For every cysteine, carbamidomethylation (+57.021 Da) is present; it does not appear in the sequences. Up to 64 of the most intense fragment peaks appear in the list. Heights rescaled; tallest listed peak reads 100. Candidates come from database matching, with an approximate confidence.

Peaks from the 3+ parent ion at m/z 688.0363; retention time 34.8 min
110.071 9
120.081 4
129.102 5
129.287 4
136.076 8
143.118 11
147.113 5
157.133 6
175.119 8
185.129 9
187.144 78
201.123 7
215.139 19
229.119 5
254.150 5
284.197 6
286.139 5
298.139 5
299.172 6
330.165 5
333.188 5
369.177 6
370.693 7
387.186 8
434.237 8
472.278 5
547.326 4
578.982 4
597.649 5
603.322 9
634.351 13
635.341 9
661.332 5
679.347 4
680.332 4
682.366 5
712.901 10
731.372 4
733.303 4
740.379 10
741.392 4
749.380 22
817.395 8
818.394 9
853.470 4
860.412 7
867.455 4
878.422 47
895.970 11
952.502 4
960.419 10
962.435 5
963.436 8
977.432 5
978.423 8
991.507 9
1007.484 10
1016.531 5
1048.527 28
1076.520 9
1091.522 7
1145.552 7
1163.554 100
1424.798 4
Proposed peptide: GTLGDGHPVVIYLHGNVGTR (0.99)
Molecular formula: C91H144N28O27; Precursor error: +5.6 ppm; Matched intensity: 18%; Bonds covered: 10 of 19; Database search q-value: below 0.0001; Measured neutral mass: 2061.087 Da
Assignments:
110.071: imm(H)
136.076: imm(Y)
175.119: y1
254.150: b3-H2O
333.188: y3
370.693: y7^2+
597.649: y17^3+
603.322: y6
635.341: y18^3+
682.366: precursor-NH3^3+
712.901: y13^2+
740.379: y7
853.470: y8
867.455: y16^2+
895.970: y17^2+
952.502: y18^2+
1016.531: y9
1424.798: y13

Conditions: Sample source (organism): Scophthalmus maximus. Sample details: material: liver lipid droplets; time: 48 hours post-injection; treatment: PBS injection (control). Protease for the digest: trypsin. Measured on Q Exactive HF (HCD).